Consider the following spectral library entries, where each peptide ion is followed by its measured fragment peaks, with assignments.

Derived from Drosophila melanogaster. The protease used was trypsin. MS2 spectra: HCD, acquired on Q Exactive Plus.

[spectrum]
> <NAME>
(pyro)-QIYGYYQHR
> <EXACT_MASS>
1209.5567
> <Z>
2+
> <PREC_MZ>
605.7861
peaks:
84.045 <6> a1
84.081 <6>
86.097 <26> immonium L/I
97.171 <3>
101.072 <4> immonium Q
110.072 <6> immonium H
120.081 <7>
129.102 <13>
136.076 <100> immonium Y
147.113 <8>
157.134 <4>
175.119 <15> y1
193.097 <3>
197.129 <9> a2
215.139 <5>
225.123 <3> b2
243.134 <5>
249.160 <51>
277.155 <27>
312.178 <11> y2
383.686 <4> y5^2
388.186 <11> b3
406.197 <12>
412.196 <16> y6^2
440.237 <8> y3
445.208 <15> b4
493.728 <18> y7^2
548.304 <3>
580.276 <3> a5
603.300 <25> y4
608.271 <3> b5
635.335 <5>
692.357 <28>
694.303 <4>
766.366 <9> y5
805.442 <20>
823.385 <21> y6
916.474 <6>
934.484 <34>
986.446 <5> y7
Chance of being right: 99%